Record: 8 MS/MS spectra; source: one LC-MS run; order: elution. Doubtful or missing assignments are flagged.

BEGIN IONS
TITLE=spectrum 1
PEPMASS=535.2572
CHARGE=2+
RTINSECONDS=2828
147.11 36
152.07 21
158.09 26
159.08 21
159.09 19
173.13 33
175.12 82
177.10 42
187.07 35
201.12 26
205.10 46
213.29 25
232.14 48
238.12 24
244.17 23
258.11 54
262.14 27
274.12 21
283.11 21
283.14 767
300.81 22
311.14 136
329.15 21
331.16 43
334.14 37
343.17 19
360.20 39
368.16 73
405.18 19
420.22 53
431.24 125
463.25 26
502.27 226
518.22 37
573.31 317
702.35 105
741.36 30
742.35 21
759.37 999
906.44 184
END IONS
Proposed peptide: YFGEAAAQGR - 99%
Assigned peaks: 158.09 -> y1-NH3; 159.08 -> internal-GE-CO; 175.12 -> y1; 177.10 -> internal-FG-CO; 187.07 -> internal-GE; 205.10 -> internal-FG; 232.14 -> y2; 258.11 -> internal-GEA; 283.14 -> a2; 311.14 -> b2; 329.15 -> internal-GEAA; 334.14 -> internal-FGE; 343.17 -> y3-NH3; 360.20 -> y3; 368.16 -> b3; 405.18 -> internal-FGEA; 431.24 -> y4; 502.27 -> y5; 573.31 -> y6; 702.35 -> y7; 741.36 -> y8-H2O; 742.35 -> y8-NH3; 759.37 -> y8; 906.44 -> y9

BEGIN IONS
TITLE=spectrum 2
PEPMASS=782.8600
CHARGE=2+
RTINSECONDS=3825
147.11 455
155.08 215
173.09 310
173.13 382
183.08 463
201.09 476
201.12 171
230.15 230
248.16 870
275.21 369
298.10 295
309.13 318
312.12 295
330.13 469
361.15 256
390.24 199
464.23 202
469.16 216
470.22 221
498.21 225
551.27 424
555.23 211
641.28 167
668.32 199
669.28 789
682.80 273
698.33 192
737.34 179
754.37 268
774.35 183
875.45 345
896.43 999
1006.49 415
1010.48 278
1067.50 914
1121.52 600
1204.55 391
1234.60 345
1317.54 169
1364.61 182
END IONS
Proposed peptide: SLC[+57.0215]HGNPTFSSETK - 99%
Assigned peaks: 147.11 -> y1; 173.13 -> a2; 201.12 -> b2; 230.15 -> y2-H2O; 248.16 -> y2; 298.10 -> internal-C[+57.0215]H; 309.13 -> internal-HGN; 361.15 -> b3; 464.23 -> y4; 469.16 -> internal-C[+57.0215]HGN; 470.22 -> a4; 498.21 -> b4; 551.27 -> y5; 555.23 -> b5; 641.28 -> a6; 669.28 -> b6; 682.80 -> y12²⁺; 698.33 -> y6; 774.35 -> prec-NH3²⁺; 896.43 -> y8; 1010.48 -> y9; 1067.50 -> y10; 1204.55 -> y11; 1317.54 -> b12

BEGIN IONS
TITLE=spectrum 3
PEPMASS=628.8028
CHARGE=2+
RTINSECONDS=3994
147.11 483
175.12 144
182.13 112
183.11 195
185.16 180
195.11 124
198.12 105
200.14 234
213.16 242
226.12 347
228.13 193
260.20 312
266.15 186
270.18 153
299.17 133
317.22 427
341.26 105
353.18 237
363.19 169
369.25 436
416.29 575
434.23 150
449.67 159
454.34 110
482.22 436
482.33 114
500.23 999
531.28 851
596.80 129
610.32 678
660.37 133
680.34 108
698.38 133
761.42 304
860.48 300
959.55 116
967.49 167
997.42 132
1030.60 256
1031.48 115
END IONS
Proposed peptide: PQM[+15.9949]ADHSDVLK - 99%
Assigned peaks: 147.11 -> y1; 198.12 -> a2; 226.12 -> b2; 260.20 -> y2; 341.26 -> y3-H2O; 449.67 -> b8²⁺; 596.80 -> prec-CH4SO²⁺; 698.38 -> y6; 967.49 -> y9-CH4SO; 997.42 -> b9; 1031.48 -> y9

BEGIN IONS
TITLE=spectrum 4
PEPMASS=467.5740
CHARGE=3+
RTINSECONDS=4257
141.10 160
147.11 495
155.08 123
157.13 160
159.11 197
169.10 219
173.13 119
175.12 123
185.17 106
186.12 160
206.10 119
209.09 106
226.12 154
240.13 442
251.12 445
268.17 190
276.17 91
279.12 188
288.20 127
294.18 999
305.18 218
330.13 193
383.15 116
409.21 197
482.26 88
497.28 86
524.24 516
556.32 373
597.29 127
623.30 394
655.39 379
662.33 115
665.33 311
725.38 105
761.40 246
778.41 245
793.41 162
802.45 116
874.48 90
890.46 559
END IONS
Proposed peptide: AN[-17.0265]VDKPGLVDDFK - 70%
Assigned peaks: 147.11 -> y1; 155.08 -> internal-PG; 240.13 -> a3; 268.17 -> internal-PGL; 276.17 -> y2-H2O; 294.18 -> y2; 330.13 -> internal-VDD; 383.15 -> b4; 409.21 -> y3; 482.26 -> internal-PGLVD; 524.24 -> y4; 597.29 -> internal-PGLVDD; 623.30 -> y5; 665.33 -> b7; 778.41 -> b8; 793.41 -> y7; 890.46 -> y8

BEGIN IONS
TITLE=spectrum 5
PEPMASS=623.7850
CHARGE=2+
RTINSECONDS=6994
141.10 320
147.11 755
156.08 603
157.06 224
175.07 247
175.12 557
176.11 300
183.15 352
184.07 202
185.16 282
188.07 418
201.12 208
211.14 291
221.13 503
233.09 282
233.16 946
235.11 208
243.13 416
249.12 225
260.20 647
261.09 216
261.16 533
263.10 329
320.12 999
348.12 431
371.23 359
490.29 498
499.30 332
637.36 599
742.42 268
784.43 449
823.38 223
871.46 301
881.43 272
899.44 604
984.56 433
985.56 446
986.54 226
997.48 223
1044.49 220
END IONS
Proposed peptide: DSYD[-18.0106]FFTEIK - 80% / D[-18.0106]SYDFFTEIK - 5%
Assigned peaks (best match): 147.11 -> y1; 175.07 -> a2; 260.20 -> y2; 348.12 -> b3-H2O; 371.23 -> y3-H2O; 490.29 -> y4; 637.36 -> y5; 784.43 -> y6; 881.43 -> y7; 1044.49 -> y8

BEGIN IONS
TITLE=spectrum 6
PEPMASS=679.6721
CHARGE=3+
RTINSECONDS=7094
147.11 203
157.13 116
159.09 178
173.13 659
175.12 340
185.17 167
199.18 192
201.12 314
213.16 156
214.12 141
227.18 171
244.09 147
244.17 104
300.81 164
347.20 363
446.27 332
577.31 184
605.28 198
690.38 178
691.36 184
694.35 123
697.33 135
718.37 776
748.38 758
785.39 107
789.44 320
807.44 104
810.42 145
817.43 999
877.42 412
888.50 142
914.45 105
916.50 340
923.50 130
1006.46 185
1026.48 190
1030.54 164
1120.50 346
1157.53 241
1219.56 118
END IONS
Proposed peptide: DRFWLVVNEEGNMVTAR via the M+1 peak - 99%
Assigned peaks: 159.09 -> imm(W); 173.13 -> internal-VT-CO; 175.12 -> y1; 185.17 -> internal-LV-CO; 201.12 -> internal-VT; 213.16 -> internal-LV; 214.12 -> internal-VN; 244.09 -> internal-NE; 347.20 -> y3; 446.27 -> y4; 577.31 -> y5; 605.28 -> b4; 690.38 -> a5; 691.36 -> y6; 718.37 -> b5; 748.38 -> y7; 789.44 -> a6; 817.43 -> b6; 877.42 -> y8; 888.50 -> a7; 916.50 -> b7; 1006.46 -> y9; 1030.54 -> b8; 1120.50 -> y10; 1219.56 -> y11

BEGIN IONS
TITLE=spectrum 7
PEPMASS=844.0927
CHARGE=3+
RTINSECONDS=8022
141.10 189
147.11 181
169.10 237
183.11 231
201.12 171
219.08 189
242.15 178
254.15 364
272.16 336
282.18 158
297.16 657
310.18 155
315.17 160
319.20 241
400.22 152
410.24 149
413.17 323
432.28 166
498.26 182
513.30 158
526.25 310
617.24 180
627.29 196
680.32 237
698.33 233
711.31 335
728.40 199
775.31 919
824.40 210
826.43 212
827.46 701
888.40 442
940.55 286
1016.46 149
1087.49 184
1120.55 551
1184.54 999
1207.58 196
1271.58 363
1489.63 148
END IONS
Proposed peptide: ISALQSAGVIVSMSPAQLGTC[+57.0215]M[+15.9949]YK via the M+2 peak - 99%
Assigned peaks: 141.10 -> internal-PA-CO; 147.11 -> y1; 169.10 -> internal-PA; 183.11 -> b2-H2O; 201.12 -> b2; 219.08 -> internal-SM; 242.15 -> internal-LQ; 254.15 -> b3-H2O; 272.16 -> b3; 297.16 -> internal-PAQ; 310.18 -> y2; 315.17 -> internal-SAGV; 400.22 -> internal-SALQ; 410.24 -> internal-PAQL; 513.30 -> b5; 617.24 -> y4; 627.29 -> y11-H2O²⁺; 711.31 -> y6-CH4SO; 728.40 -> b8; 775.31 -> y6; 824.40 -> y7-CH4SO; 827.46 -> b9; 888.40 -> y7; 940.55 -> b10; 1016.46 -> y8; 1087.49 -> y9; 1120.55 -> y21-NH3²⁺; 1184.54 -> y10; 1207.58 -> y11-CH4SO; 1271.58 -> y11

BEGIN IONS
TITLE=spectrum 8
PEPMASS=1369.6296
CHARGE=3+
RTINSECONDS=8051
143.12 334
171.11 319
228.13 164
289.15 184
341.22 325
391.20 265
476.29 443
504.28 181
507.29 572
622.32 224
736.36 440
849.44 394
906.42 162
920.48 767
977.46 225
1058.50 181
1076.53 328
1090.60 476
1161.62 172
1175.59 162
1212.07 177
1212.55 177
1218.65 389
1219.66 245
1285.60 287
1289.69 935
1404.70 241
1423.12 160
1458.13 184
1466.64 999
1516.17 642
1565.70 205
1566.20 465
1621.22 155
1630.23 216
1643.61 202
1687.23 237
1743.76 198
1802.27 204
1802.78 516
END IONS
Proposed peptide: GILGYTEDQVVSC[+57.0215]DFNSNSH[+57.0215]SSTFDAGAGIALNDNFVK - 65%
Assigned peaks: 143.12 -> a2; 171.11 -> b2; 228.13 -> internal-QV; 341.22 -> b4; 476.29 -> a5; 504.28 -> b5; 507.29 -> y4; 622.32 -> y5; 736.36 -> y6; 849.44 -> y7; 920.48 -> y8; 977.46 -> b9; 1058.50 -> b10-H2O; 1076.53 -> b10; 1090.60 -> y10; 1161.62 -> y11; 1175.59 -> b11; 1212.07 -> y23²⁺; 1218.65 -> y12; 1285.60 -> y24²⁺; 1289.69 -> y13; 1404.70 -> y14; 1423.12 -> y26²⁺; 1458.13 -> y27-NH3²⁺; 1466.64 -> y27²⁺; 1516.17 -> y28²⁺; 1565.70 -> y29²⁺; 1566.20 -> y29²⁺ 13C; 1621.22 -> b31-NH3²⁺; 1687.23 -> y31²⁺; 1802.27 -> y33²⁺; 1802.78 -> y33²⁺ 13C

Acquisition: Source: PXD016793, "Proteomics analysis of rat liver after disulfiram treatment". Taxon: Rattus norvegicus. Conditions of this sample: strain: Sprague-Dawley; material: liver; treatment: none (standard diet alone); dose: 0 mg/kg body weight; medium: standard diet; time: 12 weeks. Proteolysis was carried out with trypsin. Data were collected with HCD fragmentation on Q Exactive.